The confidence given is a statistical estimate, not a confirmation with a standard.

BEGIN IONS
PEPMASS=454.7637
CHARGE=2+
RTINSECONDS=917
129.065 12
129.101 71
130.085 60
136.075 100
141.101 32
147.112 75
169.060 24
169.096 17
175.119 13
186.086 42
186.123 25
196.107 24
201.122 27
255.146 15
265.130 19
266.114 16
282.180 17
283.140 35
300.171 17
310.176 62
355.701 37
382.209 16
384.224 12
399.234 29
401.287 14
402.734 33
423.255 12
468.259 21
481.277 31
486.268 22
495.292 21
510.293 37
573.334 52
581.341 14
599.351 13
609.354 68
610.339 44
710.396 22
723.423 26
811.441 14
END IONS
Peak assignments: 147.112 y1, 310.176 y2, 423.255 y3, 510.293 y4, 609.354 y5, 300.171 b2, 399.234 b3, 486.268 b4, 599.351 b5, 129.101 y1-18, 130.085 y1-17, 283.140 b2-17, 382.209 b3-17, 468.259 b4-18, 581.341 b5-18, 201.122 SL internal, 136.075 imm. Y
Sequences that fit:
* NK(+57.02)VSLYK	uncertain
* (+57.02)-NKVSLYK	outside chance
These differ only in where the modification sits.

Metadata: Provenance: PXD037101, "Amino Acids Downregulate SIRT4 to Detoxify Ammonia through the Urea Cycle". Sample source (organism): Mus musculus. Digestion enzyme: trypsin. Instrument: Orbitrap Fusion Lumos, HCD.